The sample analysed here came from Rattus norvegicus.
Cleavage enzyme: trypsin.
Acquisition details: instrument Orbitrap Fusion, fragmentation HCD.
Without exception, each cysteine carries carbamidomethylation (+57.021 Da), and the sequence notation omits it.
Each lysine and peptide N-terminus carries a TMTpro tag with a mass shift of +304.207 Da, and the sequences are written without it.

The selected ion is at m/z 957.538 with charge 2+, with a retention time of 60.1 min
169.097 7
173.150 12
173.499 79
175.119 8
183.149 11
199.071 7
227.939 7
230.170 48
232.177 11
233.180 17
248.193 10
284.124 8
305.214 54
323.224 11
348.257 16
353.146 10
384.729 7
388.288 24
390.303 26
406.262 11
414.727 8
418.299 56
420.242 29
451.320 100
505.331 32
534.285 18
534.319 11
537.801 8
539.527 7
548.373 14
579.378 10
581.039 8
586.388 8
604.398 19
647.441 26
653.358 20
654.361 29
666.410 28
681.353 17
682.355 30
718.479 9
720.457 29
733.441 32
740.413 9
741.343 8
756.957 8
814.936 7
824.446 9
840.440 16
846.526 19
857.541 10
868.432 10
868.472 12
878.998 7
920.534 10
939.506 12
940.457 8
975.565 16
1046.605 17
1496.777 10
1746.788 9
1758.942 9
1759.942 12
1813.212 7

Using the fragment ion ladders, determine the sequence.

The precursor at m/z 957.538, charge 2+, has a neutral mass of 1913.061 Da.

The y-ion series, read from the C-terminus, with a start of 19.018 (water plus a proton):
y1 451.320: +432.302 = K(+304.21)
y2 579.378: +128.058 = Q
y3 666.410: +87.032 = S
y5 868.472: +202.062 = a gap consistent with A + M, or D + S
y6 939.506: +71.034 = A
y 1496.777: +557.271 = a stretch that the mass alone does not identify
MH+ exceeds the last y ion by 417.29, corresponding to L/I with the terminal +304.21

We read the b series from the N-terminus, starting from a proton (1.007):
b1 418.299: +417.292 = L/I with the terminal +304.21
b2 505.331: +87.032 = S
b3 604.398: +99.067 = V
b4 733.441: +129.043 = E
b5 846.526: +113.085 = L/I
b6 975.565: +129.039 = E
b7 1046.605: +71.040 = A

These singly charged ions give only part of the sequence: LSVELEA[gap 202.062]SQK. L stands for leucine or isoleucine, which have the same mass.

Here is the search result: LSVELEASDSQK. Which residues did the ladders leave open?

202.062 Da is SD, whose residues add up to 202.059.
The whole peptide comes to 1913.060 Da, against 1913.061 measured.

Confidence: 99%
Fragment annotation: tag ion = 305.214, a1 = 390.303, b1 = 418.299, y1 = 451.320, b2 = 505.331, y2 = 579.378, b3-H2O = 586.388, b3 = 604.398, y3 = 666.410, b4 = 733.441, b5 = 846.526, y5 = 868.472, y6 = 939.506, b6 = 975.565, b7 = 1046.605, y11 = 1496.777